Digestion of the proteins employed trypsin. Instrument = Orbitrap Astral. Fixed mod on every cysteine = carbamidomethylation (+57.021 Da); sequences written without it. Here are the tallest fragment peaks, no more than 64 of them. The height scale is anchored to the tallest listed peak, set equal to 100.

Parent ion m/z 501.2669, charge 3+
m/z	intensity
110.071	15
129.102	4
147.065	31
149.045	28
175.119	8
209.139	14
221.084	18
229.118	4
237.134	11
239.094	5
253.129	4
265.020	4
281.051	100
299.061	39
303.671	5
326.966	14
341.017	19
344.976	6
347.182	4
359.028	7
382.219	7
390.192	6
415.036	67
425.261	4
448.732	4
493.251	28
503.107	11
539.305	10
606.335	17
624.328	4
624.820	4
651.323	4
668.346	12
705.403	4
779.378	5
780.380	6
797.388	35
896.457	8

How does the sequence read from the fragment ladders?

The 3+ precursor ion, m/z 501.2669, has neutral mass 1500.779 Da.

y-ion series, C-terminus onward, starting at 19.018 (water plus a proton):
y1 175.119: +156.101 = R
y3 425.261: +250.142 = a gap that may be H + L/I (this step gives no order)
y4 539.305: +114.044 = N
y5 668.346: +129.041 = E
y6 797.388: +129.042 = E
y7 896.457: +99.069 = V
MH+ exceeds the last y ion by 605.33, corresponding to a gap (residues unknown)

b series, read from the N-terminus, starting from a proton (1.007):
b2 237.134: +236.127 = a gap that may be H + V (this step gives no order)
b4 493.251: +256.117 = a mass that would fit Q + Q
b5 606.335: +113.084 = L/I
b6 705.403: +99.068 = V

Result: [gap 236.127][gap 256.117]LVEEN[gap 250.142]R, incomplete where a mass is shown. Leu and Ile weigh the same, so both are written L.

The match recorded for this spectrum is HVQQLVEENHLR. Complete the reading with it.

The gap of 236.127 is HV, calculated 236.127.
The gap of 256.117 is QQ, calculated 256.117.
The gap of 250.142 is HL, calculated 250.143.
The whole peptide comes to 1500.780 Da, against 1500.779 measured.

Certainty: secure, 99%
Identified fragments: 110.071 imm H, 175.119 y1, 209.139 a2, 237.134 b2, 303.671 b5++, 347.182 b3-H2O, 390.192 y6-H2O++, 425.261 y3, 448.732 y7++, 493.251 b4, 539.305 y4, 606.335 b5, 624.328 y10-H2O++, 624.820 y10-NH3++, 651.323 y5-NH3, 668.346 y5, 705.403 b6, 779.378 y6-H2O, 797.388 y6, 896.457 y7